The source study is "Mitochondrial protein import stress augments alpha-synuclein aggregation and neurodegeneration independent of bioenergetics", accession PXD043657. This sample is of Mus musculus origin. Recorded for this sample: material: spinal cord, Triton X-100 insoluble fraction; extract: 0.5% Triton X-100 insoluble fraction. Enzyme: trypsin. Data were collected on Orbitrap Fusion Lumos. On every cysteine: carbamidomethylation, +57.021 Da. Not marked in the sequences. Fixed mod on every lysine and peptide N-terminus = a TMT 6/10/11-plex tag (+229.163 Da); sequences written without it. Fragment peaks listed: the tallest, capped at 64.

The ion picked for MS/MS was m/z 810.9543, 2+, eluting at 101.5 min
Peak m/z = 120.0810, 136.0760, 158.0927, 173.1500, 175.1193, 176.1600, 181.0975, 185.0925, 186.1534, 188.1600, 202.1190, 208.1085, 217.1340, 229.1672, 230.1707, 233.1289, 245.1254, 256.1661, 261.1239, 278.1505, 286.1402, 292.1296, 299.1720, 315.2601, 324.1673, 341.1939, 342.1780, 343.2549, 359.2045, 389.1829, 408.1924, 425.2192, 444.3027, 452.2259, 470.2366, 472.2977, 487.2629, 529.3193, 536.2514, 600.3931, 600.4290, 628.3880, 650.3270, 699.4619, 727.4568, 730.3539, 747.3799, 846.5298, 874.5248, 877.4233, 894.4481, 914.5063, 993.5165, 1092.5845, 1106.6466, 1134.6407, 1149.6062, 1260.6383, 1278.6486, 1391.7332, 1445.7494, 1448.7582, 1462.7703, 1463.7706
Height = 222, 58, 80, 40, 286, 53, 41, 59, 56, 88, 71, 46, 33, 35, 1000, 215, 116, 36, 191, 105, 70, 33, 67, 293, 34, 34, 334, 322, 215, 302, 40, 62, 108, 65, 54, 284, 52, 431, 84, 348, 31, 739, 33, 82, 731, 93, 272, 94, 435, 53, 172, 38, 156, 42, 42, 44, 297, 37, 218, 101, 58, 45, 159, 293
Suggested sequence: LEGVVFPYQPSR (0.99)
Molecular formula: C73[13C]4H118N17[15N]O20
Bond coverage: 10 of 11
Source protein: Hyaluronan and proteoglycan link protein 2 (Hapln2, Q9ESM3)
Position in protein: 146-157
Taxon: Mus musculus
Measured neutral mass: 1619.894 Da
Labelled peaks:
* 230.1707 = cleaved tag
* 628.3880 = b4
* 727.4568 = b5
* 874.5248 = b6
* 529.3193 = b3
* 600.3931 = a4
* 342.1780 = y3-NH3
* 343.2549 = b1
* 389.1829 = internal PYQ
* 1149.6062 = y10
* 315.2601 = a1
* 175.1193 = y1
* 472.2977 = b2
* 747.3799 = y6
* 120.0810 = Imm-F
* 1278.6486 = y11
* 233.1289 = internal PY-CO
* 359.2045 = y3
* 261.1239 = internal PY
* 894.4481 = y7
* 993.5165 = y8
* 245.1254 = y2-NH3
* 444.3027 = a2
* 846.5298 = a6
* 730.3539 = y6-NH3
* 536.2514 = internal FPYQ
* 699.4619 = a5
* 158.0927 = y1-NH3
* 286.1402 = internal EGV
* 185.0925 = internal PS
* 136.0760 = Imm-Y
* 470.2366 = y4-NH3
* 877.4233 = y7-NH3
* 487.2629 = y4
* 1134.6407 = b8
* 1092.5845 = y9
* 1106.6466 = a8
* 408.1924 = internal FPY
* 1260.6383 = y11-H2O
* 256.1661 = internal GVV
* 341.1939 = y3-H2O
* 650.3270 = y5
* 292.1296 = internal YQ